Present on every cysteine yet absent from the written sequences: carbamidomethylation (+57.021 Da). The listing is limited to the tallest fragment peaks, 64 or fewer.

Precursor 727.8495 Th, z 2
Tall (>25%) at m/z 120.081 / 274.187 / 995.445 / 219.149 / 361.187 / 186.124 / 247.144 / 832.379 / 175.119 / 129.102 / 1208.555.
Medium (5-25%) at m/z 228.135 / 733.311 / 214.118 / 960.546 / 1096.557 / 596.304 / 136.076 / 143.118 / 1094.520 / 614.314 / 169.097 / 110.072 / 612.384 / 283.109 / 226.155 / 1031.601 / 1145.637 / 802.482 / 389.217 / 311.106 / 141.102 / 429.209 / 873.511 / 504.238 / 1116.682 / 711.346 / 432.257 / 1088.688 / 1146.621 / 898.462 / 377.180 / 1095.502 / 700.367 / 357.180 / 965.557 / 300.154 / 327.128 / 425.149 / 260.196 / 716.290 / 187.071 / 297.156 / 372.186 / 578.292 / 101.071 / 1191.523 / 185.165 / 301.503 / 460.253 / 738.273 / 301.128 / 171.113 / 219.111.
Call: FVNVYVNDDDVR
P(correct): 0.99
Mods: none; Elemental formula: C64H95N17O22; Theoretical neutral mass: 1453.6838 Da; Share of listed intensity explained: 62%; Bond coverage: 9 of 11; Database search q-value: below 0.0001; Species: Streptomyces peucetius; Neutral mass: 1453.684 Da; Order not fixed by the main ion series: F1-V2, N7-D8
Peak labels: 120.08 immonium F, 136.08 immonium Y, 175.12 y1, 186.12 internal-VN-CO, 214.12 internal-VN, 219.15 a2, 247.14 b2, 274.19 y2, 361.19 b3, 372.19 y3-NH3, 377.18 internal-NVY, 389.22 y3, 432.26 a4, 460.25 b4, 504.24 y4, 716.29 y6-NH3, 733.31 y6, 832.38 y7, 995.45 y8, 1094.52 y9, 1191.52 y10-NH3, 1208.56 y10
Apparently also in the isolation window: M(+15.99)YNASASTLNLVR [z=2] - 311.11 b2, 425.15 b3, 802.48 y7, 873.51 y8, 960.55 y9

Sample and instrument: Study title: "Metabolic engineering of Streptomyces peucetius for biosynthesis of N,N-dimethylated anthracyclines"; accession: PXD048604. Organism(s): Streptomyces peucetius subsp. caesius. Digested with trypsin. Run on Q Exactive HF, fragmented with HCD.